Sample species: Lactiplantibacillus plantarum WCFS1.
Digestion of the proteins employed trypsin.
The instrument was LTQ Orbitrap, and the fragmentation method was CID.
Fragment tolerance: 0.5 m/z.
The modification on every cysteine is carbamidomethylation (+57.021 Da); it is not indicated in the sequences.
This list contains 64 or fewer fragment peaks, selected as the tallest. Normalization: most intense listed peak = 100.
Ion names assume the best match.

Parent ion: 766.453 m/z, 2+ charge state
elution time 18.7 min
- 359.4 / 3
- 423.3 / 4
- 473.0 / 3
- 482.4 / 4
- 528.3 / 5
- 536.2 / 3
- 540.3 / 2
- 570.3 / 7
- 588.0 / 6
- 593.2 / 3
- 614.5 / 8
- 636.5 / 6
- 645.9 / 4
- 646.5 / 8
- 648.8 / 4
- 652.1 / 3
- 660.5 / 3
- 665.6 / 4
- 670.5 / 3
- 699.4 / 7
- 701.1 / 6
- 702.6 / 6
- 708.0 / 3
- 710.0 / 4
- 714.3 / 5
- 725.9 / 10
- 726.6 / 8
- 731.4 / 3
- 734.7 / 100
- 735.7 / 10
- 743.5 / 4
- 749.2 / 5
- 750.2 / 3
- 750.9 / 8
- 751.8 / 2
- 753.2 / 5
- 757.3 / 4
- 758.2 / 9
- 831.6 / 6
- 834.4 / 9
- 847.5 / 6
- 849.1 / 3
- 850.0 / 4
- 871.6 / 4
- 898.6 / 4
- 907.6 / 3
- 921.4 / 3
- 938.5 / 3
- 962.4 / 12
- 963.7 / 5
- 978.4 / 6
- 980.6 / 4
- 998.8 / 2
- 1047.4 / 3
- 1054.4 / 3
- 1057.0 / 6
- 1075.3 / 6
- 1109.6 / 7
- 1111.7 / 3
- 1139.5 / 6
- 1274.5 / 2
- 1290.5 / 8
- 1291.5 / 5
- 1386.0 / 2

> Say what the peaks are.
y_4: 536.2
y_7: 834.4
y_8: 962.4
y_11: 1290.5
b_5: 570.3
b_10: 1109.6
prec-NH3²⁺: 758.2
y_11 isotope: 1291.5

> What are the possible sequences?
1) LKSQIKANLLM(+15.99)EK	confident, 99%

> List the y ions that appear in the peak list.
y4, y7, y8 and y11.

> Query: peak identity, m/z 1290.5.
The signal at m/z 1290.5 is annotated y_11: the last 11 residues (SQIKANLLMEK), charge 1+.

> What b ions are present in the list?
b5 and b10.